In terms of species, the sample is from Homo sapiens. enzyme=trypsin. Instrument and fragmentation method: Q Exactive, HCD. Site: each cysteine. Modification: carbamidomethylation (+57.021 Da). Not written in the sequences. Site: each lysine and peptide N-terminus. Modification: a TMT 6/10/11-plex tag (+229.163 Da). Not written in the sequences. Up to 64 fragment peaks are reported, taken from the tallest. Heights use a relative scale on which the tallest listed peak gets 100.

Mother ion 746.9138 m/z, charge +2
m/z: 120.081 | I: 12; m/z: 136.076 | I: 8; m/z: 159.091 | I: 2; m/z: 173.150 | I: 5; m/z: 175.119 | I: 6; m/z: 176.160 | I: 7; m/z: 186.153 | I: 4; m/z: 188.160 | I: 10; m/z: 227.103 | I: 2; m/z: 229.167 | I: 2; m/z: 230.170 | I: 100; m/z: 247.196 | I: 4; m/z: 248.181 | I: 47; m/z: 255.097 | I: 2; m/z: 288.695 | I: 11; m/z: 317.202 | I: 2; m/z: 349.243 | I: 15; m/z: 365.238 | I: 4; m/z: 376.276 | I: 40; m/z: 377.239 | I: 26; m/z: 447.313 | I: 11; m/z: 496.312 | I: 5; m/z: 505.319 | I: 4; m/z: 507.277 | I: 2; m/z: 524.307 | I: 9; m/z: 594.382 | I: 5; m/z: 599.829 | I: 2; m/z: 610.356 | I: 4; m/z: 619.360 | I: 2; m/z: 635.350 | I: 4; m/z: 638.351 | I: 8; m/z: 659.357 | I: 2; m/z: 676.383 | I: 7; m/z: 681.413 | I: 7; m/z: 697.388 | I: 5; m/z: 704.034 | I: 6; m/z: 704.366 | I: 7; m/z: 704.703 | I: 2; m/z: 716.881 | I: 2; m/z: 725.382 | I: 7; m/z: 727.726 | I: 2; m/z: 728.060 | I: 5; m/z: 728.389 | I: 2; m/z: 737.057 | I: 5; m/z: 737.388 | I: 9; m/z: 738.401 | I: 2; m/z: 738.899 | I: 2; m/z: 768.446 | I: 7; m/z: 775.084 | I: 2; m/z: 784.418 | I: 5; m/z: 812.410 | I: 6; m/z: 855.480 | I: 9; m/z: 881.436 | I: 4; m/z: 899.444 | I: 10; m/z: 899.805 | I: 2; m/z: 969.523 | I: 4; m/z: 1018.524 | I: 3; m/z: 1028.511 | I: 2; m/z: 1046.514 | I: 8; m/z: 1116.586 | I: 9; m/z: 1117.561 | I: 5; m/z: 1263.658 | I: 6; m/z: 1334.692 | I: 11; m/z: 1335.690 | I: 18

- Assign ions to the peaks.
  - 120.081: imm(F)
- 230.170: intact tag
- 349.243: a1+
- 376.276: y1+
- 377.239: b1+
- 447.313: y2+
- 496.312: a2+
- 524.307: b2+
- 594.382: y3+
- 610.356: a3+
- 638.351: b3+
- 681.413: y4+
- 697.388: a4+
- 725.382: b4+
- 738.401: p-NH3++
- 738.899: p-NH3++ iso1
- 768.446: y5+
- 784.418: a5+
- 812.410: b5+
- 855.480: y6+
- 881.436: b6-H2O+
- 899.444: b6+
- 969.523: y7+
- 1018.524: a7+
- 1028.511: b7-H2O+
- 1046.514: b7+
- 1116.586: y8+
- 1117.561: b8+

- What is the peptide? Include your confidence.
  FFNSSSFAK (confident, 99%)

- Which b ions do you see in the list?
  b1, b2, b3, b4, b5, b6, b7 and b8.

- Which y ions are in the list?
  y1, y2, y3, y4, y5, y6, y7 and y8.